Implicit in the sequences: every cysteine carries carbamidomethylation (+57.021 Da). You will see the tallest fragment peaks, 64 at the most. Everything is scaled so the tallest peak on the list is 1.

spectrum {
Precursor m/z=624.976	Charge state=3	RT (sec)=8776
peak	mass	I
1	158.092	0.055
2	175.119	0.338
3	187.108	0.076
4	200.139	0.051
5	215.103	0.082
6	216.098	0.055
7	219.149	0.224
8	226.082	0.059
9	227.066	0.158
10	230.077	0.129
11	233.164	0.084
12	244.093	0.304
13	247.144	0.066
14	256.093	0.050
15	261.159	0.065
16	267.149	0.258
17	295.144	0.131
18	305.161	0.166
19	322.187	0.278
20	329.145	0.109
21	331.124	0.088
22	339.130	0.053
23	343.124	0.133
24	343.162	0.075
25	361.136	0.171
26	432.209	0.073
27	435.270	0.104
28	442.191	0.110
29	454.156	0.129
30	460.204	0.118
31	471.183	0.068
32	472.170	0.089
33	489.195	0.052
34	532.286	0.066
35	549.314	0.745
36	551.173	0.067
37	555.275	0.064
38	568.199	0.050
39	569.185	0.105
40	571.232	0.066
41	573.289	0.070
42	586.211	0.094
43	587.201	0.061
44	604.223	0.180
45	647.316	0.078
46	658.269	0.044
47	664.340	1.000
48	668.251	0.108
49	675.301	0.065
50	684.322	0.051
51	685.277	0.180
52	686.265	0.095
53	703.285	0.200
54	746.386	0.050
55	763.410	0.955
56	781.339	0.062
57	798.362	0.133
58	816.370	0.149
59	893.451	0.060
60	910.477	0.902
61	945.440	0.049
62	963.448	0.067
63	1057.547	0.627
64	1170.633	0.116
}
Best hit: DQSGTDVLFFVDNIFR
Match confidence: 98%
Elemental formula: C85H125N21O27 | Calculated monoisotopic mass: 1871.9054 Da | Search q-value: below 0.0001 | Source protein: ATP synthase subunit beta (atpD, Q5LNP1) | Protein positions: 241-256 | Residues whose order the peaks leave open: D1-Q2, G4-T5
Fragment ions:
y1-NH3	158.092
y1	175.119
DV-CO internal	187.108
DV internal	215.103
a2	216.098
FV-CO internal	219.149
b2-H2O	226.082
b2-NH3	227.066
DN internal	230.077
LF-CO internal	233.164
b2	244.093
FV internal	247.144
LF internal	261.159
FF-CO internal	267.149
FF internal	295.144
y2-NH3	305.161
y2	322.187
VDN internal	329.145
b3	331.124
DNI internal	343.162
SGTD internal	361.136
y3	435.270
b5-H2O	471.183
b5-NH3	472.170
b5	489.195
y4-NH3	532.286
y4	549.314
b6-H2O	586.211
b6	604.223
y5-NH3	647.316
y5	664.340
b7-H2O	685.277
b7-NH3	686.265
b7	703.285
y6-NH3	746.386
y6	763.410
b8-H2O	798.362
b8	816.370
y7-NH3	893.451
y7	910.477
b9	963.448
y8	1057.547
y9	1170.633

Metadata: The study covers Alteromonas macleodii and Ruegeria pomeroyi DSS-3. Enzyme used for proteolysis: trypsin. Measured on Orbitrap Fusion.